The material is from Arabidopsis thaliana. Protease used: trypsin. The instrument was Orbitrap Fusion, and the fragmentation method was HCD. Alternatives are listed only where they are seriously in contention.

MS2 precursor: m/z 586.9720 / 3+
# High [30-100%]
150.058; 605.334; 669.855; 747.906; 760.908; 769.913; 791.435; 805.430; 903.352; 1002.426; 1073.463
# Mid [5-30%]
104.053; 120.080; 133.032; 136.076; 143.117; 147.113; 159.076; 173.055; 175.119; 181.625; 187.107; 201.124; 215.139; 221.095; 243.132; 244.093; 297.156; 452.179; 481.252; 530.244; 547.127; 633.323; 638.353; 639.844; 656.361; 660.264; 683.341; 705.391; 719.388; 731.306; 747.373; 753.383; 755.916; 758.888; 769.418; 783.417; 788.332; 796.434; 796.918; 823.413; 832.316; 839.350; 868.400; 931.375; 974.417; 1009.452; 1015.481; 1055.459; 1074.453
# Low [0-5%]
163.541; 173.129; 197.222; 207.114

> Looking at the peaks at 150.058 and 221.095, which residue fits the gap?
The spacing comes out at 71.037. That corresponds to alanine (A), residue mass 71.037.

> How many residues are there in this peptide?
The peptide has 15 residues.

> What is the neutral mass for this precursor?
Taking the proton mass 1.00728 off the m/z and then multiplying by 3 gives 1757.894 Da.

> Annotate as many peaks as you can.
y1 +M (150.058); y2 +A (221.095); y13++ (758.888); y14++ +E (823.413); b2 +LE (243.132); b10++ (605.334); b11++ +E (669.855); b12++ +V (719.388); b13++ +T (769.913); b14++ +A (805.430); b13-H2O++ (760.908); b14-H2O++ (796.434); b14-NH3++ (796.918); a2 (215.139); M immonium (104.053)

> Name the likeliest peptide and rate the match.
{"LESLRPIREDEVTAM": "99%"}

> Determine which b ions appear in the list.
b2, b10, b11, b12, b13 and b14.

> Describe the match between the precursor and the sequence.
The calculated m/z is 586.9733, so the error is -2.3 ppm.

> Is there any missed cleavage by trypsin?
The sequence shows 1: after R8.